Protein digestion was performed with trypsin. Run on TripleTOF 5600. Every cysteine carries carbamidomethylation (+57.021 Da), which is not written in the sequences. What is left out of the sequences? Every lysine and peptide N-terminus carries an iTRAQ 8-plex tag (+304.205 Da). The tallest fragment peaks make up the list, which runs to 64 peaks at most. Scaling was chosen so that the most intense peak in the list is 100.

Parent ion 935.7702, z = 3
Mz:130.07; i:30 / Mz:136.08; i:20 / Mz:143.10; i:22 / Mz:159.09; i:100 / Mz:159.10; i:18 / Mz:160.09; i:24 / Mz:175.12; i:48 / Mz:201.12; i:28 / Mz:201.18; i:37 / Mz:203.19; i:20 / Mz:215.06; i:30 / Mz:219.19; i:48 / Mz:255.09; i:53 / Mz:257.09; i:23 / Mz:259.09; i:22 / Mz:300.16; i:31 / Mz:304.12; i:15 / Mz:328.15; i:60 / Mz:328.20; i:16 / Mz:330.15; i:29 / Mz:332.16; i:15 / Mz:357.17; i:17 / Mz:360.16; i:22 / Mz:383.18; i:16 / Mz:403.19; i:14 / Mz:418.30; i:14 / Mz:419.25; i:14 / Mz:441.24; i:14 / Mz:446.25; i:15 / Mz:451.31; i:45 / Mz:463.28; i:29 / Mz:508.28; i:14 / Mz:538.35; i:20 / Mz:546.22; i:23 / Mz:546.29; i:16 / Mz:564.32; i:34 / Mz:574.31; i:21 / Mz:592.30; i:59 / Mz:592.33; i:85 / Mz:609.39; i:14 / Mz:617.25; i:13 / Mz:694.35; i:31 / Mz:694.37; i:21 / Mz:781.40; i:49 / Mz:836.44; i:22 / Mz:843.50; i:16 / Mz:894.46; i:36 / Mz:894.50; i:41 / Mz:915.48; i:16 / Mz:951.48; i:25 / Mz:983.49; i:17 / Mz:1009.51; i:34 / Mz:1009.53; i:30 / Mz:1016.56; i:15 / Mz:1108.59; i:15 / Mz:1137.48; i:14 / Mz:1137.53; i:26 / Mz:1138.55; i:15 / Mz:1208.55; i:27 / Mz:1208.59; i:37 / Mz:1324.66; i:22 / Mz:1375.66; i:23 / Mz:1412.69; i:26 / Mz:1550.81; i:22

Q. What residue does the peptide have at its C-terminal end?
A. Arginine, written R.

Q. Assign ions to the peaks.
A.
mz,ion
175.12,y1 +R
508.28,y4 +YGI
694.37,y5 +W
781.40,y6 +S
894.50,y7 +L
1009.51,y8 +D
1108.59,y9 +V
1324.66,y11 +TD
463.28,b2 +GT
592.33,b3 +E
836.44,b5 +PF
951.48,b6 +D
1137.53,b8 +AD
1208.59,b9 +A
328.20,y3-NH3
546.29,y9-NH3++
574.31,b3-H2O
564.32,a3
304.12,internal-STD
360.16,internal-PFD
159.09,immonium W

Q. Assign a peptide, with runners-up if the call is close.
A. GTEPFDADAWSTDVDLSWYGIR [secure]

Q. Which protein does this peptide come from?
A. Fungal lipase-type domain-containing protein (Ahy_B05g079566, A0A444ZA81), residues 210 to 231.

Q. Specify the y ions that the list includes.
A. y1, y4, y5, y6, y7, y8, y9 and y11.

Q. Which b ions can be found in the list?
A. b2, b3, b5, b6, b8 and b9.